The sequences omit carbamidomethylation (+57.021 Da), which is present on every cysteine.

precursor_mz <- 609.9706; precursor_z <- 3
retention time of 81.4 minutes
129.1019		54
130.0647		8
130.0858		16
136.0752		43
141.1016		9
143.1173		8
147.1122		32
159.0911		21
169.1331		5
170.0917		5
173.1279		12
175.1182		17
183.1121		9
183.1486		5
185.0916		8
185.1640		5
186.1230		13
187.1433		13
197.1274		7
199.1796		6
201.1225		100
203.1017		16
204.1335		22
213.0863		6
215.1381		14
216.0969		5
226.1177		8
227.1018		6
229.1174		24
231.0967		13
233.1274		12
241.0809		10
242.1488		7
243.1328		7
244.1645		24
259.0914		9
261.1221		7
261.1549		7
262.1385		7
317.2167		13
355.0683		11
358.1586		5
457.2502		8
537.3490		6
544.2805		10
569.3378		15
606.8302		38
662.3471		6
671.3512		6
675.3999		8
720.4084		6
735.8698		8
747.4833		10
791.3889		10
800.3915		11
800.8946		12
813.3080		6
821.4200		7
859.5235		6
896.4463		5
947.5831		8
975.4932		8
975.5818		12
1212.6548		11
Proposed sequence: DLEEEPEDDRGLILGK - 90%
Modified residues: none | Formula: C77H126N20O31 | Calculated monoisotopic mass: 1826.8898 Da | Precursor mass error: +0.1 ppm | Matched intensity: 45% | Backbone bonds with an ion: 7 of 15 | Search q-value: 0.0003 | From protein: DENN domain containing 4C (DENND4C, A0A671YX40) | Protein positions: 1143-1158 | Neutral mass: 1826.890 Da | Residues whose order the peaks leave open: D1-L2, P6-I13
Explained peaks: 147.11 = y1+; 204.13 = y2+; 317.22 = y3+; 1212.65 = y11+; 606.83 = y11++; 671.35 = y12++; 735.87 = y13++; 800.39 = y14++; 229.12 = b2+; 358.16 = b3+; 129.10 = y1-H2O+; 130.09 = y1-NH3+; 186.12 = y2-H2O+; 662.35 = y12-H2O++; 791.39 = y14-H2O++; 201.12 = a2+; 800.89 = y14++ 13C

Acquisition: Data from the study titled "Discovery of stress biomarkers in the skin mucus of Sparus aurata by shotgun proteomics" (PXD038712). Derived from Sparus aurata. Sample details: material: skin mucus; treatment: hypoxia. Proteins were proteolysed with trypsin. The measurements were made on Q Exactive.